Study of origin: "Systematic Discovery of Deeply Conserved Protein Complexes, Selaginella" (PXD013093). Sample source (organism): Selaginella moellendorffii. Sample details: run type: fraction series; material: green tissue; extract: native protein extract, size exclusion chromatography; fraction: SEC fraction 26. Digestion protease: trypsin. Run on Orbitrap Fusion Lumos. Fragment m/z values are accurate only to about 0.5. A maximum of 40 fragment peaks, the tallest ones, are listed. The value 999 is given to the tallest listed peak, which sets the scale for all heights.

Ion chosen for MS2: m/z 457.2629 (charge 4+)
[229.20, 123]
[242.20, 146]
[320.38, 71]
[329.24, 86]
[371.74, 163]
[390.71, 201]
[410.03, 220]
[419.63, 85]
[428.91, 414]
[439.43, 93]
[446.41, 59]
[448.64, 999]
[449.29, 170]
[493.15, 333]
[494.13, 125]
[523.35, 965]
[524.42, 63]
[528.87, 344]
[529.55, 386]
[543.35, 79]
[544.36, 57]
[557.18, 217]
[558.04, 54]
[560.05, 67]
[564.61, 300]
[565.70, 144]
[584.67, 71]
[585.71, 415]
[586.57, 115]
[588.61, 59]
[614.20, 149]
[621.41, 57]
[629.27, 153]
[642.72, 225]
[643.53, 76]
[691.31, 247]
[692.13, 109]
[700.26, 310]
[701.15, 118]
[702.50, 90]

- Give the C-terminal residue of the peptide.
  It is lysine (K).

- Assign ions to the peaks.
  242.20: b2, 329.24: b3, 371.74: y10³⁺, 390.71: y11³⁺, 428.91: y13³⁺, 493.15: y8²⁺, 543.35: b5, 557.18: y10²⁺, 585.71: y11²⁺, 614.20: y12²⁺, 642.72: y13²⁺, 700.26: y14²⁺

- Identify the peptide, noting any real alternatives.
  - LQSVDGGGGAFVKPIRPK, 0.99

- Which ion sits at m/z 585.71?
  Peak m/z 585.71 -> y11²⁺: the last 11 residues (GGAFVKPIRPK), charge 2+.

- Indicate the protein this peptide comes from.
  CAF17 C-terminal domain-containing protein (SELMODRAFT_177142, D8S5U5), residues 377 to 394.